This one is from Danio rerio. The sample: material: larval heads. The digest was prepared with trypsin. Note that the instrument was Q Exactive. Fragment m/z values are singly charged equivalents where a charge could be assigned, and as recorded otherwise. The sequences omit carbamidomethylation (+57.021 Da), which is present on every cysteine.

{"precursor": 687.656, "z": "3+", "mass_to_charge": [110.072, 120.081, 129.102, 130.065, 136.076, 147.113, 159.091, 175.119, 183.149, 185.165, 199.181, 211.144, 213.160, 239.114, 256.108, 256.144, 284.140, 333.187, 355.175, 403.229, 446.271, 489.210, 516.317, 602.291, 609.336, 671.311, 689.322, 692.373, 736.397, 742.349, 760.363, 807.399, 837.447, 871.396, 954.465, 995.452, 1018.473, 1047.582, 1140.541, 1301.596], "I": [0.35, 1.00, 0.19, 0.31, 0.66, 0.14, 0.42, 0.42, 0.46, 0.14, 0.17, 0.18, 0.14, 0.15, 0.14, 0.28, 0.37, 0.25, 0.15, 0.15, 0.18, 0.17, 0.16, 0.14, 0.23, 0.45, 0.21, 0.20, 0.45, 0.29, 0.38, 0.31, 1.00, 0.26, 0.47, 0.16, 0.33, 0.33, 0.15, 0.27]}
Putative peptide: HTSYISAPWFDM[Oxidation]YLSAR [secure, 99%]
Mods: oxidation on M12
Elemental formula: C95H133N23O27S
Source protein: Carnitine O-palmitoyltransferase 2, mitochondrial (cpt2, Q5U3U3)
Location: 120-136
Taxon: Danio rerio
Precursor neutral mass: 2059.946 Da
Order not shown by the fragments: H1-T2, S3-Y4, P8-W9, D11-M12, S15-A16
Assignments: {"175.119": "y(1)", "333.187": "y(3)", "446.271": "y(4)", "609.336": "y(5)", "871.396": "y(7)", "1018.473": "y(8)", "1301.596": "y(10)", "239.114": "b(2)", "489.210": "b(4)", "602.291": "b(5)", "689.322": "b(6)", "760.363": "b(7)", "692.373": "y(6)-CH4SO", "807.399": "y(7)-CH4SO", "954.465": "y(8)-CH4SO", "1140.541": "y(9)-CH4SO", "671.311": "b(6)-H2O", "742.349": "b(7)-H2O", "256.144": "int PW-CO", "284.140": "int PW", "355.175": "int APW", "110.072": "immonium H", "120.081": "immonium F", "136.076": "immonium Y", "159.091": "immonium W"}